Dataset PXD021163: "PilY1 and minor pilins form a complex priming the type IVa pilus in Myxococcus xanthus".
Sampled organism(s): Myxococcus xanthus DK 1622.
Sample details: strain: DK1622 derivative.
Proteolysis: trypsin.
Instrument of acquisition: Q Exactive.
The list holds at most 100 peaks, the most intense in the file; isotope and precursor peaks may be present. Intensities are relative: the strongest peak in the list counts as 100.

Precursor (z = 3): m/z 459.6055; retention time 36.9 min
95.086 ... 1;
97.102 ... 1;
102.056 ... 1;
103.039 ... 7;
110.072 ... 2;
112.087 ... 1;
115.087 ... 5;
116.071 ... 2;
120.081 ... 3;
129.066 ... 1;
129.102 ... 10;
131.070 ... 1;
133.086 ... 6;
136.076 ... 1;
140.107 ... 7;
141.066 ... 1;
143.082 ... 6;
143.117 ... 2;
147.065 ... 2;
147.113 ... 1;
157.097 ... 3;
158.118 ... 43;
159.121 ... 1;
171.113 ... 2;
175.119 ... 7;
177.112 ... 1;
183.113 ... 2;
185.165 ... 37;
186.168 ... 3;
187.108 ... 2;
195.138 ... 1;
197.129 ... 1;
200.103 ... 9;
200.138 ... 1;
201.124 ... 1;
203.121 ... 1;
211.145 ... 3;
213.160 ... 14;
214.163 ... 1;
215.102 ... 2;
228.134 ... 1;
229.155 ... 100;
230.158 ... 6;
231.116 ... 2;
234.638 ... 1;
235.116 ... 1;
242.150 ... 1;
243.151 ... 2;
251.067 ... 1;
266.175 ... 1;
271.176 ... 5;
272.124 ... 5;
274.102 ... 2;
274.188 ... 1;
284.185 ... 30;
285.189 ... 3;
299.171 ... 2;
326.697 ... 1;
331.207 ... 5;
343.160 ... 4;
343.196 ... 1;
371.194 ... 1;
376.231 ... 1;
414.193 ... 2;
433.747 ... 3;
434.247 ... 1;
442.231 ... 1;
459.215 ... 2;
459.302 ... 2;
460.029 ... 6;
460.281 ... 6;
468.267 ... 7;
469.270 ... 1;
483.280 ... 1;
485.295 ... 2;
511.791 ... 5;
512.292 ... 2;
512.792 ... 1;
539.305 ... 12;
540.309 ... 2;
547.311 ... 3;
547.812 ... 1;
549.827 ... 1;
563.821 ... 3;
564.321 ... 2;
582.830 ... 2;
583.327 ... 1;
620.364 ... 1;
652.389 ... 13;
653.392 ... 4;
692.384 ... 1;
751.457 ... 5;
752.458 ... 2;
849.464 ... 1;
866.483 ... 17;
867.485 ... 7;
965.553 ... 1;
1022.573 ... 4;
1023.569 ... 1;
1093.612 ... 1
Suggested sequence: LVAAGVDVLAHGVR [99%]
Modified residues: none
Calculated monoisotopic mass: 1375.7936 Da
Explained intensity: 39%
Protein: M38 (Beta-aspartyl dipeptidase) family protein (MXAN_2373, Q1D9T0)
Species: Myxococcus xanthus
Peak labels: a2+ (185.165), y8+ (866.483), b2+ (213.160), y6+ (652.389), y5+ (539.305), internal AAG (200.103), y4+ (468.267), y1+ (175.119), y8+ isotope (867.485), y7+ (751.457), y10++ (511.791), y3+ (331.207), internal GVD (272.124), y10+ (1022.573), y6+ isotope (653.392), internal AGVD (343.160), y8++ (433.747), a2+ isotope (186.168), y11++ (547.311), y5+ isotope (540.309), y12++ (582.830), immonium H (110.072), y7+ isotope (752.458), internal VAAG (299.171), y10++ isotope (512.292), b2+ isotope (214.163), y8++ isotope (434.247), y12++ isotope (583.327), y11++ isotope (547.812), y7++ (376.231), y10+ isotope (1023.569), y4+ isotope (469.270), y9++ (483.280), y6++ (326.697), y11+ (1093.612), y2+ (274.188), immonium R-NH3 (112.087), internal AGV (228.134), y8-NH3+ (849.464), y9+ (965.553), internal GVDV (371.194), internal VAA (242.150), y10++ 2nd isotope (512.792), y4++ (234.638)